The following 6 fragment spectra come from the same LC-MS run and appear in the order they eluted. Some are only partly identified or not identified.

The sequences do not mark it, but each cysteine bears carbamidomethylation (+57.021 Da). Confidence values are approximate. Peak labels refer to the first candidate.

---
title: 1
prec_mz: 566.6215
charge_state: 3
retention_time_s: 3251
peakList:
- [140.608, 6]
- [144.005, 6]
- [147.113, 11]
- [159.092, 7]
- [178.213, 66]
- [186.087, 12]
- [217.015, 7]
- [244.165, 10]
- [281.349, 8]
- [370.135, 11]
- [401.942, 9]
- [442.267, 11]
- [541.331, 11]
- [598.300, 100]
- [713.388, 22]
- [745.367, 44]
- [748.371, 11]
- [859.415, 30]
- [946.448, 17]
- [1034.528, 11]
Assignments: 147.11 is y1, 244.17 is y2, 442.27 is y4, 541.33 is y5, 713.39 is y7, 159.09 is imm(W)
Peptide call: WEK[+114.0429]LEGQGDVPTPK, probability 0.90
Theoretical neutral mass: 1696.8420 Da; Mass error: +0.4 ppm; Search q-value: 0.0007

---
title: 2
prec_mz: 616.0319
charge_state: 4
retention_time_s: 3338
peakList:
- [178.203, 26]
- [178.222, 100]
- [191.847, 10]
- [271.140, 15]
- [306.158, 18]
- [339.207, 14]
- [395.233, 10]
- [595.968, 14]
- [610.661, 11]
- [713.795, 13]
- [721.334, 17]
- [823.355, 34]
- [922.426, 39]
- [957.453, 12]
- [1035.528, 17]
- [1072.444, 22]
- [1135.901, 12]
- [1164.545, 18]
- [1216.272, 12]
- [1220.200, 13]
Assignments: 306.16 is y2, 823.36 is y5, 922.43 is y6, 1164.55 is y8, 713.80 is b14^2
Peptide call: IGAQSHGDNSCGIEIVCK[+114.0429]DMR, probability 0.90
Theoretical neutral mass: 2460.0944 Da; Mass error: +1.7 ppm; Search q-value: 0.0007

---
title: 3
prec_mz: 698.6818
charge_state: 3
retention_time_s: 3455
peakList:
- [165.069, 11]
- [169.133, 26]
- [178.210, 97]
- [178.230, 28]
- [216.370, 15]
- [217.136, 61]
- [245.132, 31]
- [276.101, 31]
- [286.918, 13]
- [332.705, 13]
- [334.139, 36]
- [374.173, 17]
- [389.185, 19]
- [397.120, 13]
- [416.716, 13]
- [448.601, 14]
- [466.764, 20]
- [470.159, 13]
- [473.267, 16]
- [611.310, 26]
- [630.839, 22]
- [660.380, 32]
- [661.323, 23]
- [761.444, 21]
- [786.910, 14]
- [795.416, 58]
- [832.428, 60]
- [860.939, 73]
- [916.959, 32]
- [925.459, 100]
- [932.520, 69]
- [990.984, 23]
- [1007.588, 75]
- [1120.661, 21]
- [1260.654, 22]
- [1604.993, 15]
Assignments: 660.38 is y6, 832.43 is y8, 416.72 is y8^2, 1260.65 is y12, 630.84 is y12^2, 795.42 is y14^2, 860.94 is y15^2, 925.46 is y16^2, 990.98 is y17^2, 245.13 is b2, 374.17 is b3, 786.91 is y14-NH3^2, 217.14 is a2
Peptide call: LMEMSK[+114.0429]DSLLGDKGQTAR, probability 0.90
Theoretical neutral mass: 2093.0245 Da; Mass error: -0.5 ppm; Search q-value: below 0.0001

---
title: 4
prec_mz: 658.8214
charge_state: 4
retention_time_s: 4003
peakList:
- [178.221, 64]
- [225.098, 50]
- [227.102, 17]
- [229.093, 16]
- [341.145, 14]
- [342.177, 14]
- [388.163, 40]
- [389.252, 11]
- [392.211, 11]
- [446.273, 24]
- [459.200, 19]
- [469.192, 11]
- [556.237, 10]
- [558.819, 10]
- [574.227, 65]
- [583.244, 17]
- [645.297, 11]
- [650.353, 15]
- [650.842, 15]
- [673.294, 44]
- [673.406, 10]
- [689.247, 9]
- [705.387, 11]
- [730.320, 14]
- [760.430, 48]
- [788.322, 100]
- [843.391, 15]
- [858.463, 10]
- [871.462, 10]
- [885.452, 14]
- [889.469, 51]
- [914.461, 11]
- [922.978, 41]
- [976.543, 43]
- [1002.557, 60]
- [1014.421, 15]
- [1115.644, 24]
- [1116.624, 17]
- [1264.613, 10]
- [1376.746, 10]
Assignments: 389.25 is y2, 446.27 is y3, 673.41 is y5, 760.43 is y6, 889.47 is y7, 1002.56 is y8, 1115.64 is y9, 1376.75 is y11, 922.98 is y15^2, 225.10 is b2, 388.16 is b3, 459.20 is b4, 574.23 is b5, 673.29 is b6, 788.32 is b7, 1014.42 is b9, 871.46 is y7-H2O, 914.46 is y15-NH3^2, 1264.61 is y21-NH3^2, 645.30 is a6, 227.10 is internal-PE, 341.15 is internal-PEN, 583.24 is internal-PENQN, 730.32 is internal-PENQNF
Peptide call: SHYADVDPENQNFLLESNLGK[+114.0429]K, probability 0.98
Theoretical neutral mass: 2631.2565 Da; Mass error: -0.0 ppm; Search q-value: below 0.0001

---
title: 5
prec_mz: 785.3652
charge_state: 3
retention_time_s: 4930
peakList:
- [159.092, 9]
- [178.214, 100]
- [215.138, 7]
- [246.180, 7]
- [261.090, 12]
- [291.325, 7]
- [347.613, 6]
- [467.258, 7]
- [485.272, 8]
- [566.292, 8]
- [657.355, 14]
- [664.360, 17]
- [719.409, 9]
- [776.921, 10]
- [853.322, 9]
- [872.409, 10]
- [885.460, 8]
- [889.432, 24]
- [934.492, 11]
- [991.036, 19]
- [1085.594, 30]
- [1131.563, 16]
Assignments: 246.18 is y2, 889.43 is y8, 1131.56 is y9, 566.29 is y9^2, 853.32 is b6, 872.41 is y8-NH3, 159.09 is imm(W)
Peptide call: [+42.0106]-CDKEFMWALK[+114.0429]NGDLDEVK, probability 0.60

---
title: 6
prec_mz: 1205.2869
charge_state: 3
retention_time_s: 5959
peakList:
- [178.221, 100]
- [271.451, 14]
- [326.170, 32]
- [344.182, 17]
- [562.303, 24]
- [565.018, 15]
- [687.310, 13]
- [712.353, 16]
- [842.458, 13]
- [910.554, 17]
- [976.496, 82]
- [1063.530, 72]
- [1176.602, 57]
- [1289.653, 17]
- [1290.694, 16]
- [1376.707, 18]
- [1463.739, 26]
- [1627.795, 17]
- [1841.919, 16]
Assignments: 562.30 is y5, 976.50 is y9, 1063.53 is y10, 1176.60 is y11, 1841.92 is y17, 344.18 is b3, 326.17 is b3-H2O, 712.35 is b7-NH3
Peptide call: ETLLNSATTSLNSK[+114.0429]VVSQYSSLLSPMSVNAVMK, probability 0.90
Theoretical neutral mass: 3612.8379 Da; Mass error: +0.3 ppm; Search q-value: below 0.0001

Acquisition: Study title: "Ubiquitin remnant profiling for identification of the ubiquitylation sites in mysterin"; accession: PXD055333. Biological source: Homo sapiens. Experimental condition: strain: HEK293T; material: cells; genotype: mysterin RING finger mutant (H4014N) overexpression; extract: K-ε-GG ubiquitin remnant peptide enrichment. Proteolysis was carried out with trypsin. Setup: Orbitrap Fusion Lumos, HCD.